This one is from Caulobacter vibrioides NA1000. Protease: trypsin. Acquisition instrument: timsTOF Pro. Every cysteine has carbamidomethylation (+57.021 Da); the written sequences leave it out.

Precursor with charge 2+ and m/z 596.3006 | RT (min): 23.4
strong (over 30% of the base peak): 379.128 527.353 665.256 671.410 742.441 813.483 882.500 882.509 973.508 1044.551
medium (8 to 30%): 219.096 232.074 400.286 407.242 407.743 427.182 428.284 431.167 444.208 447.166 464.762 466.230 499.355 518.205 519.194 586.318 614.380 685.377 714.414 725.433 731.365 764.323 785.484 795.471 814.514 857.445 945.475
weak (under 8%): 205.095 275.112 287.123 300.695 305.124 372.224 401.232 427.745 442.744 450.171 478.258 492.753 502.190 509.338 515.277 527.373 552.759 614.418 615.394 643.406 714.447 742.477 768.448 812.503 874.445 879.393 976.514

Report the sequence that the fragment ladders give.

With a charge of 2+, the precursor at m/z 596.3006 amounts to 1190.587 Da as a neutral molecule.

From the C-terminus, the y series, with water plus one proton (19.018) as its origin:
y2 219.096: +200.078 = perhaps A + E (order unknown)
y3 379.128: +160.032 = C(+57.02)
y4 450.171: +71.043 = A
y ion 665.256: +215.085 = perhaps N + T, or Q + S (order unknown)
y ion 764.323: +99.067 = V
Intact peptide (MH+) less the final y ion: 427.27 = a gap of unknown composition

b-ion ladder, read starting at the N-terminus, from a single proton (1.007):
b ion 428.284: +427.277 = a gap of unknown composition
b ion 527.353: +99.069 = V
b ion 614.380: +87.027 = S
b ion 671.410: +57.030 = G
b ion 742.441: +71.031 = A
b ion 813.483: +71.042 = A
b ion 973.508: +160.025 = C(+57.02)
b ion 1044.551: +71.043 = A
Step from the final b ion to the whole peptide (MH+ - H2O): 129.03 = E

That gives (427.277 Da)VSGAACAE; these steps do not settle the rest.

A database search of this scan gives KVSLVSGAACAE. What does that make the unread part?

The gap of 427.277 is KVSL, calculated 427.279.
Calculated mass 1190.597 Da; observed 1190.587 Da.

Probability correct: 99%
Fragment matches: 219.096 = y2, 379.128 = y3, 450.171 = y4, 665.256 = y7, 764.323 = y8, 428.284 = b4, 527.353 = b5, 614.380 = b6, 671.410 = b7, 742.441 = b8, 813.483 = b9, 407.242 = b9^2, 973.508 = b10, 1044.551 = b11, 509.338 = b5-H2O, 795.471 = b9-H2O, 478.258 = b10-H2O^2, 714.447 = a8, 785.484 = a9, 232.074 = AC internal